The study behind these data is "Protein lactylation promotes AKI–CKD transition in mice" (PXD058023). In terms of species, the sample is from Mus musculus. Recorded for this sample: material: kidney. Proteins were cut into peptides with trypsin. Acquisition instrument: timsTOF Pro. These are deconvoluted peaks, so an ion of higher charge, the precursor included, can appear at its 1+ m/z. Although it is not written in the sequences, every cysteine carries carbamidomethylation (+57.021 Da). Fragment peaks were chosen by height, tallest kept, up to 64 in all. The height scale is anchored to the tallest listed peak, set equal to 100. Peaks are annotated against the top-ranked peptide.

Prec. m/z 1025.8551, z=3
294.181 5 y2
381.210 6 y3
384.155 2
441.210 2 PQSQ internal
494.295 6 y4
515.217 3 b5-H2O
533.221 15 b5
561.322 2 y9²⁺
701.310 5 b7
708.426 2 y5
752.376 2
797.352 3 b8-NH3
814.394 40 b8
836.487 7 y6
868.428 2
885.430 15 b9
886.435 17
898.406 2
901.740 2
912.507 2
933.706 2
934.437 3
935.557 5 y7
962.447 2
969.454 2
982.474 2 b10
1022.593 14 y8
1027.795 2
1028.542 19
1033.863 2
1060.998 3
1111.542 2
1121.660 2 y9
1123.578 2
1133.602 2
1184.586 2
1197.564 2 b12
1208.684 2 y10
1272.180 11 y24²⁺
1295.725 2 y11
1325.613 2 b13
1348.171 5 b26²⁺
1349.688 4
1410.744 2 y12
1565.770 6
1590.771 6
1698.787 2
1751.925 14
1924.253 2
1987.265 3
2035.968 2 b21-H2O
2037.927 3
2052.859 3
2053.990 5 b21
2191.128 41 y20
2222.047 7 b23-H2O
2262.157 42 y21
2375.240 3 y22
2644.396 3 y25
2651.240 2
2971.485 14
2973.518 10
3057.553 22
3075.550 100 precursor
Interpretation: DSTQTPAIAPQSQPAATDSSVSVQK[hydroxyisobutyryl]LSFK (confidence 90%)
Elemental formula: C132H215N35O49
Calculated mass: 3074.5408 Da
Matched intensity: 69%
Bond coverage: 19 of 28
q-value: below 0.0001
Source protein: Carnitine O-palmitoyltransferase 2, mitochondrial (Cpt2, P52825)
Species: Mus musculus
Measured neutral mass: 3074.543 Da